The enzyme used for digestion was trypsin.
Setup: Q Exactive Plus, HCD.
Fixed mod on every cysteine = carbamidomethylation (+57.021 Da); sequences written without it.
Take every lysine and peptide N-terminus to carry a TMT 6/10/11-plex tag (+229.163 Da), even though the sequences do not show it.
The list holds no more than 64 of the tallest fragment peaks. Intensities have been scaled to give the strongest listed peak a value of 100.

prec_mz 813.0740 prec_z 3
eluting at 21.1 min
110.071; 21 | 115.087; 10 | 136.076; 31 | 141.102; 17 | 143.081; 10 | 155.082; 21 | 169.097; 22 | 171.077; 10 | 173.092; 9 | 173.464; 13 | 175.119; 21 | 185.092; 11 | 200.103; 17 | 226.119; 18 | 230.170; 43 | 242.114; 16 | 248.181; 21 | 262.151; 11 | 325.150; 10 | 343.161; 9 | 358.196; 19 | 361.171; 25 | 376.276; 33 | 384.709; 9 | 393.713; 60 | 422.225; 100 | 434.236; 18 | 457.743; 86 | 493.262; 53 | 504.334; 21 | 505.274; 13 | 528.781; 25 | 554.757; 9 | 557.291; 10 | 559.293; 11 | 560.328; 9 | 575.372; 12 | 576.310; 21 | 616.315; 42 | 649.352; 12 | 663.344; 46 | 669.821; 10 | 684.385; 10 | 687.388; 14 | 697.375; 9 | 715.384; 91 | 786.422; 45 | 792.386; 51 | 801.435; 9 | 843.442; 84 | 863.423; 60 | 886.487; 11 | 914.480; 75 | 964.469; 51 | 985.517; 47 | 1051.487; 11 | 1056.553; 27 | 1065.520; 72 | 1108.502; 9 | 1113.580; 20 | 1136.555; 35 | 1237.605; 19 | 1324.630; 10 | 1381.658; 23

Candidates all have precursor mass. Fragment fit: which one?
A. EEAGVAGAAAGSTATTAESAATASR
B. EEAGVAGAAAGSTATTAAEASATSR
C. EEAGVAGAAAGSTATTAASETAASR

Pick A, EEAGVAGAAAGSTATTAESAATASR.

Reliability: 99%
Ion assignments: 175.119 y1; 262.151 y2; 434.236 y4; 505.274 y5; 576.310 y6; 663.344 y7; 792.386 y8; 863.423 y9; 964.469 y10; 1065.520 y11; 1136.555 y12; 1237.605 y13; 1324.630 y14; 1381.658 y15; 559.293 b3; 616.315 b4; 715.384 b5; 786.422 b6; 843.442 b7; 914.480 b8; 985.517 b9; 1056.553 b10; 1113.580 b11; 697.375 b5-H2O; 687.388 a5; 886.487 a8; 115.087 AA-CO internal; 143.081 AA internal; 155.082 TA-H2O internal; 173.092 TA internal; 200.103 AGA internal; 361.171 STAT internal; 230.170 cleaved tag